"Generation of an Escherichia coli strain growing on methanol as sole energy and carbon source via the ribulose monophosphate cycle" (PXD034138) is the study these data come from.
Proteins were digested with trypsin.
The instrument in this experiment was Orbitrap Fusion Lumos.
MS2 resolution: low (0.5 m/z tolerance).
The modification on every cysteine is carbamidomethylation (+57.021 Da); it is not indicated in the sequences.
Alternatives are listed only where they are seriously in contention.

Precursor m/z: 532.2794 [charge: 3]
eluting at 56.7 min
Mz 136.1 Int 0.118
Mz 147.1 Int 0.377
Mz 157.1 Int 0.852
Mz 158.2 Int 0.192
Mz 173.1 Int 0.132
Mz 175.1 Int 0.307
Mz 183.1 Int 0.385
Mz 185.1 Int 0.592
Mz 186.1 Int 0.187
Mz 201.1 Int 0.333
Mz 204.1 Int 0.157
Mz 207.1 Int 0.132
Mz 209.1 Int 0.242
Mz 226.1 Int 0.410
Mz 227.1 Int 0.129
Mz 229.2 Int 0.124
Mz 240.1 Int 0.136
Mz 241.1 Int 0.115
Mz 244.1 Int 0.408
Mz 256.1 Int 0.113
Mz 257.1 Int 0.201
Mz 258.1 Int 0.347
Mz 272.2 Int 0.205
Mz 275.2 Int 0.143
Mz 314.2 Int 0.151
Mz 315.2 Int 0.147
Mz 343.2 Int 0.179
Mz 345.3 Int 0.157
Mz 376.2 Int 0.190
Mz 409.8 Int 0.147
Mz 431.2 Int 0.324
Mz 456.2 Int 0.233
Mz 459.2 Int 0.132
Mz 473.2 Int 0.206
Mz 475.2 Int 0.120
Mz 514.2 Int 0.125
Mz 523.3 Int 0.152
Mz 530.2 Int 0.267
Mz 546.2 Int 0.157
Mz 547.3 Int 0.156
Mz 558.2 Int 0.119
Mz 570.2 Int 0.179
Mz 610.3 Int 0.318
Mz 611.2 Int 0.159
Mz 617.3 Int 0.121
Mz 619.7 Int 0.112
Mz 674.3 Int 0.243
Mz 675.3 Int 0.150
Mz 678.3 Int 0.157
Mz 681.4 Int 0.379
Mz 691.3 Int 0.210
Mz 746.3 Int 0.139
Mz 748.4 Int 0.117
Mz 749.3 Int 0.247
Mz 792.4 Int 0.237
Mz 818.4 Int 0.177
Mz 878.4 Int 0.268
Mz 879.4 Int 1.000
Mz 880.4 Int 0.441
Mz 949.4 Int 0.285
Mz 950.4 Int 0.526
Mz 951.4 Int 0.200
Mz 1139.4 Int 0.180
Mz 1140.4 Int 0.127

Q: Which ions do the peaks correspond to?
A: y1 +K (147.1) | y2 +Q (275.2) | y3 +T (376.2) | y4 +F (523.3) | y5 +S (610.3) | y6 +A (681.4) | y7 +H (818.4) | y7^2+ (409.8) | y10 +SSF (1139.4) | y10^2+ (570.2) | y11^2+ +V (619.7) | b2 +LD (229.2) | b4 +KV (456.2) | b5^2+ +S (272.2) | y2-H2O (257.1) | a2 (201.1) | y5 isotope (611.2) | y10 isotope (1140.4)

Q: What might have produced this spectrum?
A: LDKVSSFHASFTQK
Estimated confidence: confident, 99%

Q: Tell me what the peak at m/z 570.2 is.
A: m/z 570.2 represents y10^2+, namely the last 10 residues (SSFHASFTQK), charge 2+.